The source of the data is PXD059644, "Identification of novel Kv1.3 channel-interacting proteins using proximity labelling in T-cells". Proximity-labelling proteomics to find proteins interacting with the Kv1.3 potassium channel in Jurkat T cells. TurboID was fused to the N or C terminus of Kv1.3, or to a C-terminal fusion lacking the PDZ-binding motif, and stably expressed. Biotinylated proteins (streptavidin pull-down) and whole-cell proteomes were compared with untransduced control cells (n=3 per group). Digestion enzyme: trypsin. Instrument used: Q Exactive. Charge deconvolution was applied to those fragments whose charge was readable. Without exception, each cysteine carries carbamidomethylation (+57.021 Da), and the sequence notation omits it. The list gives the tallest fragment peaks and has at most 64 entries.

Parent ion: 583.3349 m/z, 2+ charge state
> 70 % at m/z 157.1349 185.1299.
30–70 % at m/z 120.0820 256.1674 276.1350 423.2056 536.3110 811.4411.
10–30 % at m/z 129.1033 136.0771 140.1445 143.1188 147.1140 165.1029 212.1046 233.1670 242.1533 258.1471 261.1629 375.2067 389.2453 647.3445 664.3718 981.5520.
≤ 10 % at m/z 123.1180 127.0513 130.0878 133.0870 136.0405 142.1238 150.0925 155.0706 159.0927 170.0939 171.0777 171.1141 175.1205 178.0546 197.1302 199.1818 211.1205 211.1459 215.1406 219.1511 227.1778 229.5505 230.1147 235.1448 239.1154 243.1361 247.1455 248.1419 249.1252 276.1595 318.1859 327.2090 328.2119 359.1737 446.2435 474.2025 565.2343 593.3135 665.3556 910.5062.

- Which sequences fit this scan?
  * LAAVFQFIEK: very high

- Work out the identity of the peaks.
  Imm-F (120.08), y1-H2O (129.10), y1-NH3 (130.09), int(AV-CO) (143.12), y1 (147.11), a2 (157.13), int(AV) (171.11), b2 (185.13), int(IE-CO) (215.14), int(VF-CO) (219.15), int(FI-CO) (233.17), int(AAV) (242.15), int(IE) (243.14), int(VF) (247.15), int(FQ-CO) (248.14), b3 (256.17), y2-H2O (258.15), int(FI) (261.16), int(FQ) (276.14), y2 (276.16), int(AVF) (318.19), int(VFQ) (375.21), y3 (389.25), int(FQF) (423.21), int(AVFQ) (446.24), y4 (536.31), y5-NH3 (647.34), y5 (664.37), y6 (811.44), y7 (910.51), y8 (981.55)

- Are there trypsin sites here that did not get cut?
  None were missed.